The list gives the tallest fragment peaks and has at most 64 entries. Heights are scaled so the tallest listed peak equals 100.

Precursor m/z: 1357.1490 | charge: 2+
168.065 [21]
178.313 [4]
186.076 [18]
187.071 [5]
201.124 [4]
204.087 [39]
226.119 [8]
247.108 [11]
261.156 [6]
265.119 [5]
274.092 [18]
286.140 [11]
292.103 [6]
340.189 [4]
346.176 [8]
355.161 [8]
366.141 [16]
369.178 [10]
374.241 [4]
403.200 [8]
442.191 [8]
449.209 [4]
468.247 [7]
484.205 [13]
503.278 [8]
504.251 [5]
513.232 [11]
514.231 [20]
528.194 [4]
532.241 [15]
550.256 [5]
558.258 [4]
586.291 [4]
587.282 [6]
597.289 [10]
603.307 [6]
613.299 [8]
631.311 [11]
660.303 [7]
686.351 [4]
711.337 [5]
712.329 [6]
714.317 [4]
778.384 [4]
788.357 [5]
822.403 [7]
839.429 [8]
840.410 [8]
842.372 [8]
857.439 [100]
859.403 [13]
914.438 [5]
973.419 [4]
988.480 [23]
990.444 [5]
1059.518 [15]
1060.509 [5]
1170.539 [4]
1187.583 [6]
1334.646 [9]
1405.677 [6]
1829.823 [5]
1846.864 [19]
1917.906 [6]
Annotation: 261.156 -> y2 +NK, 374.241 -> y3 +L, 503.278 -> y4 +E, 857.439 -> y7 +PQE, 988.480 -> y8 +M, 1059.518 -> y9 +A, 1187.583 -> y10 +Q, 1334.646 -> y11 +F, 1405.677 -> y12 +A, 1846.864 -> y16, 1917.906 -> y17 +A, 187.071 -> b2 +EG, 286.140 -> b3 +V, 449.209 -> b4 +Y, 550.256 -> b5 +T, 839.429 -> y7-H2O, 840.410 -> y7-NH3, 1170.539 -> y10-NH3, 1829.823 -> y16-NH3, 532.241 -> b5-H2O, 631.311 -> b6-H2O, 778.384 -> b7-H2O, 201.124 -> int(TV), 226.119 -> int(PQ), 247.108 -> int(YT-H2O), 265.119 -> int(YT), 355.161 -> int(PQE), 442.191 -> int(PTNE), 484.205 -> int(PQEE), 513.232 -> int(PTNEA), 597.289 -> int(PQEEL), 660.303 -> int(PTNEAF), 711.337 -> int(PQEELN)
Candidates, best first:
1) EGVYTVFAPTNEAFQAMPQEELNK: 0.99
Modified residues: none | Chemical formula: C121H181N29O40S | Monoisotopic mass: 2712.2741 Da | Error: +3.4 ppm | Intensity explained: 57% | Cleavages seen: 15 of 23 | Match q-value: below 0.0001 | Stretches of unproven order: E1-G2, V6-F7, P9-E12, P18-E20, N23-K24

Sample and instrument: The biological material was derived from Zalophus californianus. Recorded for this sample: material: cerebrospinal fluid; setting: stranded animals in rehabilitation, collected post-mortem. The proteins were cleaved with trypsin. Spectra were acquired on Orbitrap Fusion Lumos.